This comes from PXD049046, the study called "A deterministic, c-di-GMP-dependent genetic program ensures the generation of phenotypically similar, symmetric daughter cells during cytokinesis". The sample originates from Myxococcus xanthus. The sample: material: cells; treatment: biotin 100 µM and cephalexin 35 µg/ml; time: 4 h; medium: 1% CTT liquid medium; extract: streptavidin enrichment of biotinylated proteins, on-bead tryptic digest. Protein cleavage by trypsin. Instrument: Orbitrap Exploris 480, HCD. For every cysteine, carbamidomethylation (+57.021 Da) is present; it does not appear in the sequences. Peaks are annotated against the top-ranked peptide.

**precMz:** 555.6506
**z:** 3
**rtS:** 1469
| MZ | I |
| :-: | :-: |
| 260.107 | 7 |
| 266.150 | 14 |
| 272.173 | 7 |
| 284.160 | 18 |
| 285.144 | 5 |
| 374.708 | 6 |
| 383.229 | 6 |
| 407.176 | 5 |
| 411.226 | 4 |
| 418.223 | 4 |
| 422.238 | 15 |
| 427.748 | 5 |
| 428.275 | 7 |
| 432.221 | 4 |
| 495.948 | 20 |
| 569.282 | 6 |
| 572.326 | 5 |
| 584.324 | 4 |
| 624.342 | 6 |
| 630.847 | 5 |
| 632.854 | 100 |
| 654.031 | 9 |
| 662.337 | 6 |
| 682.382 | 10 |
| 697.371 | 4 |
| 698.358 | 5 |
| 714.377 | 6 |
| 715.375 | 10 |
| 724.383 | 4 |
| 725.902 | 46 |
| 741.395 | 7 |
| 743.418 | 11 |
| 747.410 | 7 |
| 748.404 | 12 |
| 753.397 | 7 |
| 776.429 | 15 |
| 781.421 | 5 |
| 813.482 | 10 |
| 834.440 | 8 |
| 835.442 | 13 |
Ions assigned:
632.854	y11++
725.902	y13++
284.160	b3-H2O
776.429	y14++
682.382	y12++
272.173	y2
428.275	y3
741.395	y6
383.229	b4-H2O
624.342	y11-NH3++
427.748	y7++
411.226	internal PALE
724.383	y6-NH3
584.324	y10++
Match: LTSVPALELPTDRPR (99%)
Mods: none; Calculated monoisotopic mass: 1663.9257 Da; Precursor error: +2.6 ppm; Share of listed intensity explained: 54%; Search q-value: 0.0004; Neutral mass: 1663.930 Da; Order not fixed by the main ion series: A6-E8, P10-D12, P14-R15